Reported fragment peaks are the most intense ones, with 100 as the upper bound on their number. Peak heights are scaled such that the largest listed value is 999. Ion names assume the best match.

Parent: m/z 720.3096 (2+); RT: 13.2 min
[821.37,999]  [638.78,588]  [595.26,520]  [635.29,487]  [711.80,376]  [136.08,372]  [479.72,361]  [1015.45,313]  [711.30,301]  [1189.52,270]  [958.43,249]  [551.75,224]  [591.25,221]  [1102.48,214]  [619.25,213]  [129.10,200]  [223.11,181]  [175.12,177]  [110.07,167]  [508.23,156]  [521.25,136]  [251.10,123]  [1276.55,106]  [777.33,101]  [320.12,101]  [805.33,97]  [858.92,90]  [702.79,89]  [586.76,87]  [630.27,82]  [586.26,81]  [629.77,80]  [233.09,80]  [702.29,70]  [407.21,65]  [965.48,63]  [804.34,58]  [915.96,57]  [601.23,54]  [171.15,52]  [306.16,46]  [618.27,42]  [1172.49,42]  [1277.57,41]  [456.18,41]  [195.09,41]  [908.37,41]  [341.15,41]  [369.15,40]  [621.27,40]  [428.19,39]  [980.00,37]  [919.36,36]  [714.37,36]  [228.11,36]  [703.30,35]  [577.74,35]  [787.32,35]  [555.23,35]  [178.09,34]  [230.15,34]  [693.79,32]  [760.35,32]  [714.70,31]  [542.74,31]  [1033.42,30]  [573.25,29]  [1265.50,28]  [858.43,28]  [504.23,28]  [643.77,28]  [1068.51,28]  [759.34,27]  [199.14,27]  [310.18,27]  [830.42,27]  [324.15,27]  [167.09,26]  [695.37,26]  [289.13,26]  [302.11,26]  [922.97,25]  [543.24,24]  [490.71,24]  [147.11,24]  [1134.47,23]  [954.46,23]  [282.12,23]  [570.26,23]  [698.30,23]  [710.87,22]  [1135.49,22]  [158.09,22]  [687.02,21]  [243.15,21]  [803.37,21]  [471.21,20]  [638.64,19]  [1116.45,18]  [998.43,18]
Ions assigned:
- 175.12: y1
- 306.16: y2
- 407.21: y3
- 521.25: y4
- 635.29: y5
- 821.37: y6
- 958.43: y7
- 479.72: y7++
- 1015.45: y8
- 508.23: y8++
- 1102.48: y9
- 551.75: y9++
- 1189.52: y10
- 595.26: y10++
- 1276.55: y11
- 638.78: y11++
- 251.10: b2
- 619.25: b6
- 805.33: b7
- 919.36: b8
- 1033.42: b9
- 1134.47: b10
- 1265.50: b11
- 158.09: y1-NH3
- 289.13: y2-NH3
- 504.23: y4-NH3
- 618.27: y5-NH3
- 803.37: y6-H2O
- 804.34: y6-NH3
- 998.43: y8-NH3
- 542.74: y9-H2O++
- 543.24: y9-NH3++
- 1172.49: y10-NH3
- 586.26: y10-H2O++
- 629.77: y11-H2O++
- 630.27: y11-NH3++
- 233.09: b2-H2O
- 320.12: b3-H2O
- 601.23: b6-H2O
- 787.32: b7-H2O
- 1116.45: b10-H2O
- 223.11: a2
- 591.25: a6
- 777.33: a7
- 711.30: prec-H2O++
- 711.80: prec-NH3++
- 167.09: internal GH-CO
- 195.09: internal GH
- 282.12: internal SGH
- 324.15: internal HW
- 369.15: internal SSGH
- 110.07: imm(H)
- 136.08: imm(Y)
- 586.76: y10-H2O++ iso1
First choice: YSSSGHWNNTMR, probability 0.99
Molecular formula: C60H86N20O20S
Cleavages seen: 11 of 11
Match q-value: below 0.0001
Protein match: PA14 domain-containing protein (Amuc_1246, B2URI6)
Residues whose order the peaks leave open: none

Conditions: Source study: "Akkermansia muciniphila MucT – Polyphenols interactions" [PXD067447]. The sample was sourced from Akkermansia muciniphila ATCC BAA-835. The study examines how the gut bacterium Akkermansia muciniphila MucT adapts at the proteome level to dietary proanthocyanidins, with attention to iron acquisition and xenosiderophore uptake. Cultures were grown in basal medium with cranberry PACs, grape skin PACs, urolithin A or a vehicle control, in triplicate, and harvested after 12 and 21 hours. The proteins underwent trypsin digestion. How were the spectra acquired? On Orbitrap Exploris 480, using HCD.